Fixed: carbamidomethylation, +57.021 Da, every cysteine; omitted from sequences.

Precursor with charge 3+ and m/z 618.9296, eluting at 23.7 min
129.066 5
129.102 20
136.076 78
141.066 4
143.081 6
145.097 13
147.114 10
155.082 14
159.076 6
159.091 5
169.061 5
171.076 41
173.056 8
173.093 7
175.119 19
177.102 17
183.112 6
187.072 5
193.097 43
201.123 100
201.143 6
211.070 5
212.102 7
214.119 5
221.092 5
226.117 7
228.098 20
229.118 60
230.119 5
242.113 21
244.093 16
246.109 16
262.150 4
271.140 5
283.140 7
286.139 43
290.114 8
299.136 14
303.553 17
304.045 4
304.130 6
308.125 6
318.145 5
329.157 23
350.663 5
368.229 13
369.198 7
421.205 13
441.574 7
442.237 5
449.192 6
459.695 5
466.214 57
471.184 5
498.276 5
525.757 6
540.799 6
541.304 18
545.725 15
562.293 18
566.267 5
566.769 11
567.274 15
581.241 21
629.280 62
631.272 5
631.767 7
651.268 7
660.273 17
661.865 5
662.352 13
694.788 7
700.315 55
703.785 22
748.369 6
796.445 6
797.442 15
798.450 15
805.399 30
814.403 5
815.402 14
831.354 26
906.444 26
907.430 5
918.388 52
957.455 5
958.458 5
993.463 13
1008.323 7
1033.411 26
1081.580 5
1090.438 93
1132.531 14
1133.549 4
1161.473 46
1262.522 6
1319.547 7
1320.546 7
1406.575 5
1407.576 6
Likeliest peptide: VEGYSGTAGDSMAYHN[Ammonia-loss]GR
Confidence: likely
Assigned peaks:
  175.119 y(1) +R
  329.157 y(3) +N[Ammonia-loss]G
  466.214 y(4) +H
  629.280 y(5) +Y
  700.315 y(6) +A
  350.663 y(6)²⁺
  831.354 y(7) +M
  918.388 y(8) +S
  459.695 y(8)²⁺
  1033.411 y(9) +D
  1090.438 y(10) +G
  545.725 y(10)²⁺
  1161.473 y(11) +A
  581.241 y(11)²⁺
  1262.522 y(12) +T
  631.767 y(12)²⁺
  1319.547 y(13) +G
  660.273 y(13)²⁺
  1406.575 y(14) +S
  703.785 y(14)²⁺
  229.118 b(2) +VE
  286.139 b(3) +G
  449.192 y(4)-NH3
  651.268 y(13)-H2O²⁺
  694.788 y(14)-H2O²⁺
  201.123 a(2)
  129.066 AG internal
  141.066 GT-H2O internal
  145.097 TA-CO internal
  155.082 TA-H2O internal
  159.076 GT internal
  169.061 EG-H2O internal
  173.056 GD internal
  173.093 TA internal
  187.072 EG internal
  193.097 GY-CO internal
  221.092 GY internal
  228.098 SGT-H2O internal
  244.093 AGD internal
  246.109 SGT internal
  290.114 SMA internal
  308.125 GYS internal
  136.076 imm Y
  1320.546 y(13) 13C
  1407.576 y(14) 13C

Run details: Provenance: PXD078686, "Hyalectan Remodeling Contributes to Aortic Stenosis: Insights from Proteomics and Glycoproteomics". Organism of origin: Homo sapiens. Experimental condition: material: aortic valve leaflet; extract: 4 M guanidine hydrochloride extract (core matrisome), deglycosylated. Protease for the digest: trypsin. Data were collected with HCD fragmentation on Q Exactive HF.